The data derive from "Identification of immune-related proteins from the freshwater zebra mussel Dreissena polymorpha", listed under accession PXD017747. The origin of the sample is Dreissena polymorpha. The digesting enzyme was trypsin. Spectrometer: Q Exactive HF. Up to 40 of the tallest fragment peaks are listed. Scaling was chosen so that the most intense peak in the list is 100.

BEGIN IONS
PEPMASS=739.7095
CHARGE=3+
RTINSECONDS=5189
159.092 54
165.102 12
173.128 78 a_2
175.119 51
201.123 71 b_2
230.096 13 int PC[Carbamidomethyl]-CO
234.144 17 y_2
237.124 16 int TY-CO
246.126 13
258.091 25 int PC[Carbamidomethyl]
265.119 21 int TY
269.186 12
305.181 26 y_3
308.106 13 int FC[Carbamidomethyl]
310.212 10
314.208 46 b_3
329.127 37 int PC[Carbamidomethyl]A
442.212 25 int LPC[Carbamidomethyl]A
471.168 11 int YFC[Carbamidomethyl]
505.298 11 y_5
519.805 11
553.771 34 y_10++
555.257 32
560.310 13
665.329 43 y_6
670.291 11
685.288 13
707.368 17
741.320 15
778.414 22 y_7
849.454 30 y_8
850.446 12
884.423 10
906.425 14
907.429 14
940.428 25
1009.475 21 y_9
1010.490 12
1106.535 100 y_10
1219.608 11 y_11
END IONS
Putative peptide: SLLLTYFC[Carbamidomethyl]LPC[Carbamidomethyl]AIC[Carbamidomethyl]TVASK
Posterior probability: 0.99
Could also be: none
Modifications: carbamidomethylation on C8, carbamidomethylation on C11 and carbamidomethylation on C14
Calculated monoisotopic mass: 2216.1044 Da
Matched intensity: 66%
Bond coverage: 11 of 18
From protein: Cornifelin (DPMN_054661, A0A9D4CPW3)
Species: Dreissena polymorpha
Measured neutral mass: 2216.107 Da
Residues the ladder does not order: S1-L2, L4-C8, T15-V16, S18-K19